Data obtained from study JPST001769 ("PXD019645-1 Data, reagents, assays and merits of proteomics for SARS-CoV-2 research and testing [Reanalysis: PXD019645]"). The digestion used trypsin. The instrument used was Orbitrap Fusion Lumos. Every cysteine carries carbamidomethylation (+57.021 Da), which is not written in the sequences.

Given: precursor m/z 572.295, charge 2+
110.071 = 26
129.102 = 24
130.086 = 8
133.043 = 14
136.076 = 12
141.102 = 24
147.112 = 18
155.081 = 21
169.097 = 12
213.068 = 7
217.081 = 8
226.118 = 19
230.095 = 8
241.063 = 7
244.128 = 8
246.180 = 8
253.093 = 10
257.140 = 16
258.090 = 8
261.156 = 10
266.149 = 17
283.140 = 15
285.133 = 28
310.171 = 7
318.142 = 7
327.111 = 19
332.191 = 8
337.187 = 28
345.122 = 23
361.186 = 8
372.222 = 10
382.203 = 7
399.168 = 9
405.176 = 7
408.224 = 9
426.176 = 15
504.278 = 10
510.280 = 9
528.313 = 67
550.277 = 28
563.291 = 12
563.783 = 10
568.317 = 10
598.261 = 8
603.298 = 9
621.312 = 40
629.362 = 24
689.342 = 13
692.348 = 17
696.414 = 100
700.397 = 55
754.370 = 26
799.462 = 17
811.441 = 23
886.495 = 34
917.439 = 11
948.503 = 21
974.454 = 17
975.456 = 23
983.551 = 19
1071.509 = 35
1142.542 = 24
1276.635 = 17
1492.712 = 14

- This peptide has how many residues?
  Its length is 11 residues.

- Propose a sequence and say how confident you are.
  CPSVATPGQVK (0.99)

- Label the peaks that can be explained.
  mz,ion
129.102,y1-H2O
130.086,y1-NH3
133.043,a1
147.112,y1
230.095,a2
246.180,y2
258.090,b2
283.140,internal PGQ
327.111,b3-H2O
345.122,b3
426.176,b4-H2O
528.313,y5
563.291,parent-H2O^2
563.783,parent-NH3^2
598.261,b6-H2O
629.362,y6
700.397,y7
799.462,y8
886.495,y9
983.551,y10

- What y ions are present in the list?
  y1, y2, y5, y6, y7, y8, y9 and y10.

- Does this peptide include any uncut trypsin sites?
  Count: 0.

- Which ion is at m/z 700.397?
  The peak at m/z 700.397 is assigned to y7, which represents the last 7 residues (ATPGQVK), charge 1+.

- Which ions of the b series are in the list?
  b2 and b3.